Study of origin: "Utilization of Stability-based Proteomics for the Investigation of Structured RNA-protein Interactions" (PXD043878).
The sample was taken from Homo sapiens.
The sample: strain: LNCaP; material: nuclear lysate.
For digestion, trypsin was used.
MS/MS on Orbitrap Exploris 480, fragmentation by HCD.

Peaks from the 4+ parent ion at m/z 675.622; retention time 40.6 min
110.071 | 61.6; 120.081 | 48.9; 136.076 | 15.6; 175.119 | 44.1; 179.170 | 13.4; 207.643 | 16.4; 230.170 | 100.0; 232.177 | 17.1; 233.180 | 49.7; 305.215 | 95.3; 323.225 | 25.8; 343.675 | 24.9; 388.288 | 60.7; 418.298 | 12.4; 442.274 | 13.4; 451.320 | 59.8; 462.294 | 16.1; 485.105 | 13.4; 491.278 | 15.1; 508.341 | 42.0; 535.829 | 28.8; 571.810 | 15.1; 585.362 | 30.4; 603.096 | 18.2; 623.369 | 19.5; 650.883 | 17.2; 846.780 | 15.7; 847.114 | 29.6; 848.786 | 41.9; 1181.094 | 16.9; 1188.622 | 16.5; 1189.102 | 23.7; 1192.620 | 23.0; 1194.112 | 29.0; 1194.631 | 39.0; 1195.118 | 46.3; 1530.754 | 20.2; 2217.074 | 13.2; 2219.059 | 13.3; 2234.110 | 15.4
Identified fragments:
y1 451.320
y2 508.341
y3 623.369
y7(2+) 571.810
y10 1530.754
b2 491.278
b3(2+) 462.294
b4(2+) 535.829
b5(2+) 585.362
b6(2+) 650.883
imm(F) 120.081
intact tag 305.215
Suggested sequence: [TMTpro]-GEK[TMTpro]FVMQEEFSRDGK[TMTpro]
Chance of being right: 0.99
Molecular formula: C101[13C]21H194N24[15N]6O35S
Theoretical neutral mass: 2698.4570 Da
Explained intensity: 34%
Cleavages seen: 9 of 14
Protein match: Protein disulfide-isomerase A3 (PDIA3, P30101)
Position in protein: 333-347
Taxon: Homo sapiens